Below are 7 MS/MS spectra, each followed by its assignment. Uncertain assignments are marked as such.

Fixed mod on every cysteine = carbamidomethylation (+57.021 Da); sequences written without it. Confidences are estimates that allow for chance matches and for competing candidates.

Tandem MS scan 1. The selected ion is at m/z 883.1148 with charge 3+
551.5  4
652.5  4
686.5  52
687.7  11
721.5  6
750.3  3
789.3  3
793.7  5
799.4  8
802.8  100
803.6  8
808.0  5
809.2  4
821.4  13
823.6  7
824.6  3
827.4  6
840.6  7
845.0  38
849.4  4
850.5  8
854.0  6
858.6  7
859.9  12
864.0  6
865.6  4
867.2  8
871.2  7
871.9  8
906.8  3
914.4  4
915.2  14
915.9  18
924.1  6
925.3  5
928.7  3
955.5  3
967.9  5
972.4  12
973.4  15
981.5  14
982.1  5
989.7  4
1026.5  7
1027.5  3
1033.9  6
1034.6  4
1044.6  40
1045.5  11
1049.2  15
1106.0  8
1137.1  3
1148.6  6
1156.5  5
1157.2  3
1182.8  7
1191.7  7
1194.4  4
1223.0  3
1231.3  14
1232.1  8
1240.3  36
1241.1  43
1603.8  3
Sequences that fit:
1) APPATLTS[Phospho]PKPPSSSDFSIPTIDLK (confidence 90%)
2) APPATLT[Phospho]SPKPPSSSDFSIPTIDLK (confidence 5%)
The site of the modification is ambiguous.
Peak assignments, assuming the first:
* 802.8 = y15^2+
* 686.5 = y6
* 1044.6 = b10
* 1240.3 = y23^2+
* 915.9 = b18-H2O^2+
* 1049.2 = y19^2+
* 915.2 = y17^2+
* 981.5 = b19^2+ or b20-H3PO4^2+
* 1231.3 = y23-H2O^2+
* 821.4 = y23-H2O^3+
* 972.4 = b19-H2O^2+
* 859.9 = y24^3+
* 1045.5 = b10 13C
* 687.7 = y6 13C
* 850.5 = parent-H3PO4^3+
* 1106.0 = y20^2+
* 721.5 = b8-H3PO4
* 1148.6 = y10
* 808.0 = b16^2+
* 652.5 = b7
* 551.5 = b6
* 1603.8 = y15
* 1137.1 = b22^2+
* 750.3 = b15^2+

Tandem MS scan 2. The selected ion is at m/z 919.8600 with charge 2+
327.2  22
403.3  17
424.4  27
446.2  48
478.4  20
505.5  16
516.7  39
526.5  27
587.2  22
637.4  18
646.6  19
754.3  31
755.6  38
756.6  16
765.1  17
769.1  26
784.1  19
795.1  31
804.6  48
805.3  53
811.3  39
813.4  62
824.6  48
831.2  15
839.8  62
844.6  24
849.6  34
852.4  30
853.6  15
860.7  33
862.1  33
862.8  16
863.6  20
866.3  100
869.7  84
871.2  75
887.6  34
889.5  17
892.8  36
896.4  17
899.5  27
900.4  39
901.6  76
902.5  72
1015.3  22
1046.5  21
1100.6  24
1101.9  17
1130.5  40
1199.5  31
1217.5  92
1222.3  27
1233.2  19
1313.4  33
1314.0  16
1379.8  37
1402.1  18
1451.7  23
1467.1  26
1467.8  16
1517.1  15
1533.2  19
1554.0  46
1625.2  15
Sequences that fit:
1) AAAASSYSDN[Deamidated]SGTESS[Phospho]PR (confidence 60%)
2) AAAASSYSDN[Deamidated]SGTES[Phospho]SPR (confidence 25%)
3) AAAASSYSDN[Deamidated]S[Phospho]GTESSPR (confidence 10%)
The site of the modification is ambiguous.
Peak assignments, assuming the first:
* 1217.5 = y11
* 871.2 = parent-H3PO4^2+
* 813.4 = y7
* 1130.5 = y10
* 900.4 = y8
* 769.1 = y14-H2O^2+
* 1015.3 = y9
* 637.4 = y5-H2O

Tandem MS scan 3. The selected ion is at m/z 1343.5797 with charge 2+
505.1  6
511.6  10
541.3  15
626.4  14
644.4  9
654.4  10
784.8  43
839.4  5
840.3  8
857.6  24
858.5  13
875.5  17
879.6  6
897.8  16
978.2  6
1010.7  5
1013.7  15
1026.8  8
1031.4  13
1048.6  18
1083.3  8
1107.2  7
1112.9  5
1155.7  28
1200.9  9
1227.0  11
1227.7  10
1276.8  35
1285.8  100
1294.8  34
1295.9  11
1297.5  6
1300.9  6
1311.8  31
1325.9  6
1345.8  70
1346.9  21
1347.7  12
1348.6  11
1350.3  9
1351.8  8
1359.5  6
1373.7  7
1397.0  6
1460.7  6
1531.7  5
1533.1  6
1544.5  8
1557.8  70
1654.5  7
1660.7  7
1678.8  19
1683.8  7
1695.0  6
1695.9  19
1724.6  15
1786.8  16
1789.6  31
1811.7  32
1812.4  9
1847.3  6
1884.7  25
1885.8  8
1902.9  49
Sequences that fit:
1) TSGDETANVSS[Phospho]PSM[Oxidation]AEELPEQSVPK (confidence 85%)
2) TSGDETANVS[Phospho]SPSM[Oxidation]AEELPEQSVPK (confidence 10%)
The site of the modification is ambiguous.
Peak assignments, assuming the first:
* 1557.8 = y14
* 1902.9 = b18
* 784.8 = y7
* 1294.8 = parent-H3PO4^2+
* 1811.7 = y16
* 1789.6 = b17
* 1155.7 = y10
* 1884.7 = b18-H2O
* 857.6 = y16-H3PO4^2+ or b9-H2O
* 1048.6 = y19^2+
* 875.5 = b9
* 897.8 = y8 or y16-H2O^2+
* 1724.6 = y15
* 541.3 = y5-NH3
* 1031.4 = b11-H3PO4
* 644.4 = b7-H2O
* 1200.9 = y23-H3PO4^2+
* 1026.8 = y9
* 1373.7 = y12
* 1660.7 = b16
* 879.6 = y8-H2O
* 1531.7 = b15

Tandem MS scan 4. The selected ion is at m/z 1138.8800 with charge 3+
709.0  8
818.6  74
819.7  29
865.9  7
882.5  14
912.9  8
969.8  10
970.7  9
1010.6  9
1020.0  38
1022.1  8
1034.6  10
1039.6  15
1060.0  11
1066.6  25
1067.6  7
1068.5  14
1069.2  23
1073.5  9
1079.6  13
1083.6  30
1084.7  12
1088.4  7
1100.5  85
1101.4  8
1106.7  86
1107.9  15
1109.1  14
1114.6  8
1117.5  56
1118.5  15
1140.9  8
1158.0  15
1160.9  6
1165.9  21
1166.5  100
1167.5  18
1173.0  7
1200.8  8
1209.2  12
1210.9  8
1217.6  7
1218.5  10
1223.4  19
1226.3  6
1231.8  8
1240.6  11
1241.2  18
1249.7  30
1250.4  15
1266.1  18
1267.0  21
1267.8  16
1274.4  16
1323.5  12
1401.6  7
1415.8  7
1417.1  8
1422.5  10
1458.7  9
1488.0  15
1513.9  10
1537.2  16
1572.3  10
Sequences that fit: unassigned

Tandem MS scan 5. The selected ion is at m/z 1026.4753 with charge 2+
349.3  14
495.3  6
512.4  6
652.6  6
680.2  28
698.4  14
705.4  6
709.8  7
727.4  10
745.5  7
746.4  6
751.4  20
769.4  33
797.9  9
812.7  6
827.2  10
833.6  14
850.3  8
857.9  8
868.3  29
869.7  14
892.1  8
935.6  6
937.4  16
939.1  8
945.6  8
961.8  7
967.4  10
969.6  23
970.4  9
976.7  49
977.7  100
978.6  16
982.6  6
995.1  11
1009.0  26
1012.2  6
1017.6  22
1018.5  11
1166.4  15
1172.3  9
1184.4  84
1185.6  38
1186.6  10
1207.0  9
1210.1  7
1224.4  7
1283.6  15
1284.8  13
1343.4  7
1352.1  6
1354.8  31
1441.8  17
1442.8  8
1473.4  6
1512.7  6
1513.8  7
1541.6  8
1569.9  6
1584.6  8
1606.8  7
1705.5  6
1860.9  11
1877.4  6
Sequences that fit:
1) VAVAGAAASAVS[Phospho]PSSFSYSSR (confidence 98%)
Peak assignments:
* 977.7 = parent-H3PO4^2+
* 1184.4 = y10
* 1185.6 = y10 13C
* 769.4 = b10
* 1354.8 = y12
* 868.3 = b11
* 751.4 = b10-H2O
* 1441.8 = y13
* 937.4 = b12-H3PO4
* 1283.6 = y11
* 833.6 = y7
* 698.4 = b9
* 349.3 = y3
* 1284.8 = y11 13C
* 892.1 = y18^2+
* 495.3 = y4-NH3
* 1512.7 = y14

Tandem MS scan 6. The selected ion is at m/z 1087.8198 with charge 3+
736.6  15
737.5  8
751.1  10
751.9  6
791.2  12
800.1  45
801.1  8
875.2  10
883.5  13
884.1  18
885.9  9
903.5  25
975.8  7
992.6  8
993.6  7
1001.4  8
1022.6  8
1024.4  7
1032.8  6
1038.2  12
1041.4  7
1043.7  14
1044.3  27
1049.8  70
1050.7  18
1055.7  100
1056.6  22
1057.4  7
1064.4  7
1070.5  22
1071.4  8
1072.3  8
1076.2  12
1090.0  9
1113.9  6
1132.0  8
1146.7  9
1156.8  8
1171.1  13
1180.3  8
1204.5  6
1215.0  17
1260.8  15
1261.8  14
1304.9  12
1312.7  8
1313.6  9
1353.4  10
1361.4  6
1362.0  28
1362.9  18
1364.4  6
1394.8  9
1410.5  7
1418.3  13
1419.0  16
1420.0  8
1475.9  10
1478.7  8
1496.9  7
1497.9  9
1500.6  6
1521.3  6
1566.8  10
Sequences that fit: unidentified

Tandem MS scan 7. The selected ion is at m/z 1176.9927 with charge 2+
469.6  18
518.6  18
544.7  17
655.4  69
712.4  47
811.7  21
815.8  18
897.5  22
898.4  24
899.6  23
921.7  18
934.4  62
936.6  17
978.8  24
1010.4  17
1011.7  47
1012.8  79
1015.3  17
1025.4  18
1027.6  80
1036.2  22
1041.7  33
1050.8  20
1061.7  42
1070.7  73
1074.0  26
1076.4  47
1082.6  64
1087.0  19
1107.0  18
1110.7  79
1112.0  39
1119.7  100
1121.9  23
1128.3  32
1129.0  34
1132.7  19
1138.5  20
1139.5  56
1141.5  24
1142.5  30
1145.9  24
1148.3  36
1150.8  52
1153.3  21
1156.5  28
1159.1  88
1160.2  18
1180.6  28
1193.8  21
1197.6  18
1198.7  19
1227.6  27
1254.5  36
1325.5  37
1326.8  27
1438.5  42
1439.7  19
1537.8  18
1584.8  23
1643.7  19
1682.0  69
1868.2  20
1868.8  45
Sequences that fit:
1) QGSGGVWGWLAGSPQEKDDDS[Phospho]P (confidence 80%)
2) QGSGGVWGWLAGS[Phospho]PQEKDDDSP (confidence 20%)
The site of the modification is ambiguous.
Peak assignments, assuming the first:
* 1119.7 = b21^2+
* 1012.8 = y18^2+
* 1070.7 = b21-H3PO4^2+
* 934.4 = y16^2+
* 712.4 = b8-NH3
* 1868.8 = y17-H3PO4
* 1438.5 = y13
* 1325.5 = y12
* 1254.5 = y11
* 1128.3 = parent-H3PO4^2+
* 1156.5 = y11-H3PO4
* 1227.6 = y12-H3PO4
* 898.4 = b9-NH3
* 1036.2 = b20^2+
* 897.5 = b9-H2O
* 1138.5 = b12-H2O
* 1439.7 = y13 13C
* 1197.6 = y10
* 1010.4 = b10-H2O

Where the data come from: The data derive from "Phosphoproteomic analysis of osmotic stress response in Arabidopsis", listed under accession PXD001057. The sample was sourced from Arabidopsis thaliana. The data come from LTQ Orbitrap. Low-resolution MS/MS; allow 0.5 m/z on fragment masses.